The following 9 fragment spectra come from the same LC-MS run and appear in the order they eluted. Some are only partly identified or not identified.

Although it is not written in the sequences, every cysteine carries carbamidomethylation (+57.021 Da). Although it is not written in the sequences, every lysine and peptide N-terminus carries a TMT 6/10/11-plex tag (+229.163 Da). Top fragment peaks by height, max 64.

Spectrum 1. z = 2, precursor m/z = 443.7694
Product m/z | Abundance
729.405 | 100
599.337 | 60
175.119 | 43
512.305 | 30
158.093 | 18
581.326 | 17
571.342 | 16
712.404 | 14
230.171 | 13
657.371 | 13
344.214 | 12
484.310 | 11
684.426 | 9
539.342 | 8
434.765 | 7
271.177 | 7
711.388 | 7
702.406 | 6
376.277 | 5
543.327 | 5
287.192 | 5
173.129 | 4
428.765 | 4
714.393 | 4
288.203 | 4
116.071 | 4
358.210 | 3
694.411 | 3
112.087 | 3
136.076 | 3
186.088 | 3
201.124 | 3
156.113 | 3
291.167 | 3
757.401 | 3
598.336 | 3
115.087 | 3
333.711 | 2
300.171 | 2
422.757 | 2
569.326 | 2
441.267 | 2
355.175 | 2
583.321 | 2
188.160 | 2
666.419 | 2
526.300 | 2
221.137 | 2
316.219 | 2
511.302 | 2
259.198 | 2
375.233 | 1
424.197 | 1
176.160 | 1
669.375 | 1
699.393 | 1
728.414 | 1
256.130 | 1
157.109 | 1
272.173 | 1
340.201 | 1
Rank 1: GGPASLR, probability 90%
Calculated mass: 885.5235 Da | Bond coverage: 6 of 6 | Protein: Uncharacterized protein (CHLRE_09g408200v5, A8J4I2) | Taxon: Chlamydomonas reinhardtii | Observed mass: 885.524 Da | Residues whose order the peaks leave open: none
Fragment ions:
112.087,Imm-R-NH3
157.109,y1-H2O
158.093,y1-NH3
173.129,SL-CO internal
175.119,y1
201.124,SL internal
230.171,whole tag
256.130,PAS internal
259.198,a1
271.177,y2-NH3
287.192,b1
288.203,y2
316.219,a2
344.214,b2
358.210,y3-NH3
375.233,y3
434.765,prec-H2O^2
441.267,b3
484.310,a4
512.305,b4
526.300,y5-NH3
543.327,y5
571.342,a5
581.326,b5-H2O
583.321,y6-NH3
599.337,b5
694.411,b6-H2O

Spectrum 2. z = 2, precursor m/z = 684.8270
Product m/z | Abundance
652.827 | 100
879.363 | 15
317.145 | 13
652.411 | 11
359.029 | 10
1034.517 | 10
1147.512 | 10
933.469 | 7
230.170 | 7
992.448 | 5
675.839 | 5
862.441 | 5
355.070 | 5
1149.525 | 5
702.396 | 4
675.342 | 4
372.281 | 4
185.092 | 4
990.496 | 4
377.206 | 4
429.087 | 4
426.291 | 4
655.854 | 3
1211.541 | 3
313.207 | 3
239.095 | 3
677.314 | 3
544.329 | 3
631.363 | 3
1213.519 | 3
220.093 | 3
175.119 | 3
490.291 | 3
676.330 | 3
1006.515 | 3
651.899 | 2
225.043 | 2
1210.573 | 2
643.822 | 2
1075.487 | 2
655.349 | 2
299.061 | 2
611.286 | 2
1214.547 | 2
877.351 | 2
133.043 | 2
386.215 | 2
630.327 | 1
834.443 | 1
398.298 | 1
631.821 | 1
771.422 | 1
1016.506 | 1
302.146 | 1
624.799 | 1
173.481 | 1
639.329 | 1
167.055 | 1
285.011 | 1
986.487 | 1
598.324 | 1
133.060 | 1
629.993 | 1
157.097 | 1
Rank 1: M[+15.9949]IPESSCGSR, probability 45%
Observed mass: 1367.639 Da
Fragment ions:
133.043,Imm-C(cam)
175.119,y1
230.170,whole tag
302.146,y3-NH3
377.206,b1
426.291,b2-CH4SO
490.291,b2
652.827,prec-CH4SO^2
879.363,y8
986.487,b7-CH4SO
992.448,y9

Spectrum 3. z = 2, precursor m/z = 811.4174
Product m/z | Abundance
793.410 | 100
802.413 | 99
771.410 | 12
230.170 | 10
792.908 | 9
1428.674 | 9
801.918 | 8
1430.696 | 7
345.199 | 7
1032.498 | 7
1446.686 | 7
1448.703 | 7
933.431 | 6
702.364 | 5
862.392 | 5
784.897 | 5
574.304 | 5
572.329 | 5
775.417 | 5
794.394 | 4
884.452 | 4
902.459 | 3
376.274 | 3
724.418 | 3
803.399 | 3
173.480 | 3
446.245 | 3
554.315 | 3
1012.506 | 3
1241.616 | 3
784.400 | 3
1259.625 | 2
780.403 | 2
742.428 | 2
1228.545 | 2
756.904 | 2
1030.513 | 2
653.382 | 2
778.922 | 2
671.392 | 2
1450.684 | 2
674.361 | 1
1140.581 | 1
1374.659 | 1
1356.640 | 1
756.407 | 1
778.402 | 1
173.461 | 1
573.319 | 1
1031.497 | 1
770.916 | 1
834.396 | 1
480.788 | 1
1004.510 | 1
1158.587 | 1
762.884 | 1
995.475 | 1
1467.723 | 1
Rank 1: no peptide assigned
Observed mass: 1620.820 Da

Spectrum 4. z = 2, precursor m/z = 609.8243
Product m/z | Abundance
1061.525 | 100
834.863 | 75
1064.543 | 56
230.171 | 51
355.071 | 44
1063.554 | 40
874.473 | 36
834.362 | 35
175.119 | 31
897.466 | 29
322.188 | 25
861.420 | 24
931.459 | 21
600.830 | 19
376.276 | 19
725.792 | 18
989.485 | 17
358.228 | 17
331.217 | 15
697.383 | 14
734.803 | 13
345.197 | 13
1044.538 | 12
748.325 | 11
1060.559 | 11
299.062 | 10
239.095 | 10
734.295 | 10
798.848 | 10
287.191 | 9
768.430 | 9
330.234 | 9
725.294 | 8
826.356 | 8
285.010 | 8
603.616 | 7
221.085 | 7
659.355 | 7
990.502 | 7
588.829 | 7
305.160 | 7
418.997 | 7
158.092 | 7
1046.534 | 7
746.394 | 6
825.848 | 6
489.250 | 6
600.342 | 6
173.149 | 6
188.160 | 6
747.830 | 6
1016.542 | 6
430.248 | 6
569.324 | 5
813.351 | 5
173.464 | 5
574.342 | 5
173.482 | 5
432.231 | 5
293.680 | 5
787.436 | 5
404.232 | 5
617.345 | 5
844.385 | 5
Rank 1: GAPGGQAEFR, probability 90%
Calculated mass: 1217.6356 Da | Bond coverage: 7 of 9 | Protein: Core Histone H2A/H2B/H3 domain-containing protein (CHLRE_03g197050v5, A0A2K3DYP5) | Taxon: Chlamydomonas reinhardtii | Observed mass: 1217.634 Da | Residues whose order the peaks leave open: P3-G5
Fragment ions:
158.092,y1-NH3
175.119,y1
230.171,whole tag
287.191,b1
305.160,y2-NH3
322.188,y2
330.234,a2
358.228,b2
569.324,b5
600.830,prec-H2O^2
697.383,b6
768.430,b7
844.385,y8-NH3
861.420,y8
897.466,b8
1016.542,a9
1044.538,b9

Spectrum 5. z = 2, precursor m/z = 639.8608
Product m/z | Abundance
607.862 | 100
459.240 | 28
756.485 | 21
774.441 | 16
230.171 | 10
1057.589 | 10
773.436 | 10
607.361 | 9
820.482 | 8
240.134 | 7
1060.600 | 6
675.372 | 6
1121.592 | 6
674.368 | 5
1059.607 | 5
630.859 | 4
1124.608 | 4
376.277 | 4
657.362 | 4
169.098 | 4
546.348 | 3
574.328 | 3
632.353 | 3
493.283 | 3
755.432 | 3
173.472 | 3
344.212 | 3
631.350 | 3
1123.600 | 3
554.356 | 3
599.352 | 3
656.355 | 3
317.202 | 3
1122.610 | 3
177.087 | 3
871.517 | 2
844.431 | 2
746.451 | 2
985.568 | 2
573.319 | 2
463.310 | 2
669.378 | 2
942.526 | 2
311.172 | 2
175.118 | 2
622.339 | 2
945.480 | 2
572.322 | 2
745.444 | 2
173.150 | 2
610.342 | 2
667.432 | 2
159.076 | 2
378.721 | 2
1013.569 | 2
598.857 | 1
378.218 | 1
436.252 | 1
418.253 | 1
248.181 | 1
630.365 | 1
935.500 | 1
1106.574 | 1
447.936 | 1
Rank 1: NDPIM[+15.9949]SK, probability 65%
Observed mass: 1277.707 Da
Fragment ions:
230.171,whole tag
344.212,b1
376.277,y1
459.240,b2
463.310,y2
546.348,y3-CH4SO
607.862,prec-CH4SO^2
610.342,y3
630.859,prec-H2O^2
631.350,prec-NH3^2
669.378,b4
756.485,y5-CH4SO
820.482,y5
935.500,y6

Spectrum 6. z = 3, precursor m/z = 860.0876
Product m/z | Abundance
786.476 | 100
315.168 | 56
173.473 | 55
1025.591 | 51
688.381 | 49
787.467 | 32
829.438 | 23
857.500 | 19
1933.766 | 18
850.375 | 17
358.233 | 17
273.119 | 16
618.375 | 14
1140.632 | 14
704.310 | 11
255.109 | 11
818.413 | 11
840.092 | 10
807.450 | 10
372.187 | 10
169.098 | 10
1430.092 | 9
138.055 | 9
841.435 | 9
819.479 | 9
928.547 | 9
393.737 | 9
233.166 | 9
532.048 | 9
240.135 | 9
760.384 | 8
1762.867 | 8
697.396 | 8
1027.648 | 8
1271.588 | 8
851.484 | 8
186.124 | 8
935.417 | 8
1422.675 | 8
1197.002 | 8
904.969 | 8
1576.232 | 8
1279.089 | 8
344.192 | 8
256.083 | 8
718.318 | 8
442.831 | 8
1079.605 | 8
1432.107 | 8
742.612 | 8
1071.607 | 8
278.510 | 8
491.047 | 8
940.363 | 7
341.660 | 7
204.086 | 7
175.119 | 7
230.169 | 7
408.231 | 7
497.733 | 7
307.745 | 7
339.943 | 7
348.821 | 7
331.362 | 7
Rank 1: no confident match
Observed mass: 2577.241 Da

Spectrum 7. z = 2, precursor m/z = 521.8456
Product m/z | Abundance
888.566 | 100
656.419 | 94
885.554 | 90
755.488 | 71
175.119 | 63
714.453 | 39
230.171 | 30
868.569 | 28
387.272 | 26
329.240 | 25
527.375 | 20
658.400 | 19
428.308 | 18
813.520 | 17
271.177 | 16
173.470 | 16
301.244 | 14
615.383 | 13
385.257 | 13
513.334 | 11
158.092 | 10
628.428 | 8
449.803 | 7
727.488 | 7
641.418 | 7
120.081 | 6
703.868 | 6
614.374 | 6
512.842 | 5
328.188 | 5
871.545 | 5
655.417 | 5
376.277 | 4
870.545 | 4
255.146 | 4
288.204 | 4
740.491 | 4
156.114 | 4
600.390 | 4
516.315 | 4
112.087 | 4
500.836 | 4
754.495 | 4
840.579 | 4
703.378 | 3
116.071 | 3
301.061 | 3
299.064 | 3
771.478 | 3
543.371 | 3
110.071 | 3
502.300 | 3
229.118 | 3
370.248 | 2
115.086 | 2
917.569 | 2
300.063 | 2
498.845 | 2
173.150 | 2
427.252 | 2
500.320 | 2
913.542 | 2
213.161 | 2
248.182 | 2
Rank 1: VVVEVLR, probability 90%
Calculated mass: 1041.6749 Da | Bond coverage: 6 of 6 | Protein: Phospholipid-transporting ATPase (CHLRE_16g656500v5, A0A2K3CT80) | Taxon: Chlamydomonas reinhardtii | Observed mass: 1041.677 Da | Residues whose order the peaks leave open: none
Fragment ions:
112.087,Imm-R-NH3
158.092,y1-NH3
175.119,y1
213.161,VL internal
229.118,VE internal
230.171,whole tag
271.177,y2-NH3
288.204,y2
301.244,a1
328.188,VVE internal
329.240,b1
370.248,y3-NH3
387.272,y3
428.308,b2
512.842,prec-H2O^2
513.334,prec-NH3^2
516.315,y4
527.375,b3
615.383,y5
628.428,a4
656.419,b4
714.453,y6
755.488,b5
840.579,a6
868.569,b6

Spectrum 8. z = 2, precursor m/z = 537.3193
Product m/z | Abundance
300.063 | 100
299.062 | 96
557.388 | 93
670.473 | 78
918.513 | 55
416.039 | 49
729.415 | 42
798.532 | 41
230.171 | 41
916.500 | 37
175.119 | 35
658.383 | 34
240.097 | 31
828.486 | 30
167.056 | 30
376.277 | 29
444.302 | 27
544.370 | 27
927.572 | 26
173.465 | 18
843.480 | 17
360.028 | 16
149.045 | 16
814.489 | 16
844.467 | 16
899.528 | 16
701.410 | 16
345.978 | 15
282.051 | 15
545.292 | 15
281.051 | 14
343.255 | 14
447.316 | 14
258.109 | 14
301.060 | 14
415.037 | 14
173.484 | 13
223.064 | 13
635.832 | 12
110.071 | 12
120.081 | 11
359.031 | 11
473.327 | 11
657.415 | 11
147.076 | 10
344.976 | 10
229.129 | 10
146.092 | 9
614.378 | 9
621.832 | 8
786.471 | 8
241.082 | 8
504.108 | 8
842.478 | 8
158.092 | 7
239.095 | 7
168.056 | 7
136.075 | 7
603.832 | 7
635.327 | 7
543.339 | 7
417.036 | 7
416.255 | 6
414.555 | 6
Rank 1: WELAVAR, probability 75%
Observed mass: 1072.624 Da
Fragment ions:
158.092,y1-NH3
175.119,y1
229.129,y2-NH3
230.171,whole tag
416.255,b1
545.292,b2
658.383,b3
729.415,b4
828.486,b5
899.528,b6

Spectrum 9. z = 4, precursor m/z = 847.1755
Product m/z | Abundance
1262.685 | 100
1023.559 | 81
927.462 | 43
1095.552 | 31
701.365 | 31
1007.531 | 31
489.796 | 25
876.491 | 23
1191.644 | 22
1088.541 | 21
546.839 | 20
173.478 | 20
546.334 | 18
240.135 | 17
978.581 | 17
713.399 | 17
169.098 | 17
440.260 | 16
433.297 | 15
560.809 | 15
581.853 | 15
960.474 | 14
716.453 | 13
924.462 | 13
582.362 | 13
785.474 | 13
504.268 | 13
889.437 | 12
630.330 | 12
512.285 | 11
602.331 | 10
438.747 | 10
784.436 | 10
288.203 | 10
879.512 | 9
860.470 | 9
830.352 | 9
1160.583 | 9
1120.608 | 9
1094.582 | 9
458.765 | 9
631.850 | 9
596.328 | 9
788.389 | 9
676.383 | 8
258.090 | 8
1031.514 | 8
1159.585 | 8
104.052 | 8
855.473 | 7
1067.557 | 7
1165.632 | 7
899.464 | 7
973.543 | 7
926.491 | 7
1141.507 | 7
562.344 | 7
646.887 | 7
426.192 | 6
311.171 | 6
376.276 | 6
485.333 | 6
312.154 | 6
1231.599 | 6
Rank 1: GDVEAPEPAPCPFDVNPVDLLTM[+15.9949]NEGK, probability 90%
Calculated mass: 3384.6623 Da | Bond coverage: 9 of 26 | Protein: Calcium-transporting ATPase (CHLRE_12g505350v5, A0A2K3D2Z5) | Taxon: Chlamydomonas reinhardtii | Observed mass: 3384.673 Da | Residues whose order the peaks leave open: G1-E4, P6-E7, P8-A9, P10-L21, T22-M23
Fragment ions:
104.052,Imm-M
311.171,VNP internal
312.154,PVD internal
376.276,y1
433.297,y2
562.344,y3
602.331,a4
630.330,b4
676.383,y4
701.365,b5
860.470,y6-CH4SO
899.464,a7
924.462,y6
927.462,b7
1067.557,a9
1088.541,y17-H2O^2
1095.552,b9

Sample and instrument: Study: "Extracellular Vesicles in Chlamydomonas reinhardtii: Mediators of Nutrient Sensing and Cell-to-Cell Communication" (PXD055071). Species sampled: Chlamydomonas reinhardtii. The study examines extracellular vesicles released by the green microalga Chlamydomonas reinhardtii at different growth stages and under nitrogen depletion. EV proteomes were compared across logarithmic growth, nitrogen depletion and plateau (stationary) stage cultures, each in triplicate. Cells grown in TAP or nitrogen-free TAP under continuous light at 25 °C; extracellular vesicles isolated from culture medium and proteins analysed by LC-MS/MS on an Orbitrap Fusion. The sample: material: extracellular vesicles from culture medium. Protease used: trypsin. Instrument = Orbitrap Fusion; fragmentation = HCD.